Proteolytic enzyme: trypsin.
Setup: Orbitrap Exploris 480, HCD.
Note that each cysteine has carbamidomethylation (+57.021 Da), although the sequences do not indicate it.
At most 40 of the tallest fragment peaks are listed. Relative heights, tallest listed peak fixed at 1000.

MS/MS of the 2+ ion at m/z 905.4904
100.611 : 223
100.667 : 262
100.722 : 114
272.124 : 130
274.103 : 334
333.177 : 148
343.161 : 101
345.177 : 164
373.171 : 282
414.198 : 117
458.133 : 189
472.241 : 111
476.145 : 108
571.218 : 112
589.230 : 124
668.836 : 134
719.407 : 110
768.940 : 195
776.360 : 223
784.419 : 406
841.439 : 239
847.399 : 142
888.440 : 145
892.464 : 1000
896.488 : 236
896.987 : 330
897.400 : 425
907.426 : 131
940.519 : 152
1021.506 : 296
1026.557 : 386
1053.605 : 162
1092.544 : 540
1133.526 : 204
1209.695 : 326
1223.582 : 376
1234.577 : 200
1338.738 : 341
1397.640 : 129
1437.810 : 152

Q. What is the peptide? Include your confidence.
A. TGDVVEGVIRPPKEGEK
Est. probability: 99%
Runners-up: -

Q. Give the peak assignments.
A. y7 784.419, b10 1026.557, y12 1338.738, b3 274.103, precursor-H2O^2 13C 896.987, y11 1209.695, b4 373.171, precursor-H2O^2 896.488, y14^2 768.940, a4 345.177, y9 1053.605, y8 940.519, y13 1437.810, y3 333.177, internal GDV 272.124, b5 472.241, y13^2 719.407
Apparently also in the isolation window: ECADLMAEPGKNTYGR, 2+, precursor 906.41. Ions: b4 476.145, b5 589.230, y8 892.464, y9 1021.506, y10 1092.544, y11 1223.582